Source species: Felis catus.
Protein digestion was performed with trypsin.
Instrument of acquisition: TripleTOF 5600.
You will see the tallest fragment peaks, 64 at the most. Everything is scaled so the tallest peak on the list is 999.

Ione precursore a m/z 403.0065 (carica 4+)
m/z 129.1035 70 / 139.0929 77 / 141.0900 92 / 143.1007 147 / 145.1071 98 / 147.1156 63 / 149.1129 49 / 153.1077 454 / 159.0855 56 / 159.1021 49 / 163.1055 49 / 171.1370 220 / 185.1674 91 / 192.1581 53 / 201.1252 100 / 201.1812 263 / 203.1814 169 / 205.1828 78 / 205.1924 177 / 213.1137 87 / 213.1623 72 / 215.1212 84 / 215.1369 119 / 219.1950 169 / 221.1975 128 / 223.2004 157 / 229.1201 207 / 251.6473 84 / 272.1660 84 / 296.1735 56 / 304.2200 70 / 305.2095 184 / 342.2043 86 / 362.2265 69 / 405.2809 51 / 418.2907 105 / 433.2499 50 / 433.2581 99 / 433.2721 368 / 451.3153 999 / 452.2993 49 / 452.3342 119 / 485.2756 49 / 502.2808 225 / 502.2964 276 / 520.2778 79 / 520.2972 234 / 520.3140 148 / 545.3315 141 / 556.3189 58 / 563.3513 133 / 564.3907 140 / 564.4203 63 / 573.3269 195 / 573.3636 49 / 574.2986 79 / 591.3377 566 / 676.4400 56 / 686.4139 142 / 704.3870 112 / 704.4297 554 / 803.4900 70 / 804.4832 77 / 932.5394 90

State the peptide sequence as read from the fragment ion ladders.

Converting the precursor at m/z 403.0065 (4+) to neutral mass gives 1607.997 Da.

b series, read from the N-terminus, starting from a proton (1.007):
b1 433.2721: +432.2648 = Q with the terminal +304.21
b2 520.2972: +87.0251 = S
b3 591.3377: +71.0405 = A
b4 704.4297: +113.0920 = L/I
b5 803.4900: +99.0603 = V
b6 932.5394: +129.0494 = E
Delta (MH+ - H2O - last b): 658.45 = unidentified residues

These steps get as far as [iTRAQ8plex]-QSALVE<gap 658.45>, leaving the gaps open. Each L may be isoleucine.

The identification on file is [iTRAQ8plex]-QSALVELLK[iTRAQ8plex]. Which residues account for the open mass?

- LLK[iTRAQ8plex]: calculated 658.468, observed 658.45
Its calculated mass is 1608.007 Da, and the precursor gives 1607.997.

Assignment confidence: near certain, 99%
Peaks accounted for: {"305.2095": "intact tag", "405.2809": "a1", "433.2721": "b1", "451.3153": "y1", "502.2964": "b2-H2O", "520.2972": "b2", "563.3513": "a3", "573.3269": "b3-H2O", "591.3377": "b3", "686.4139": "b4-H2O", "704.4297": "b4", "803.4900": "b5", "932.5394": "b6"}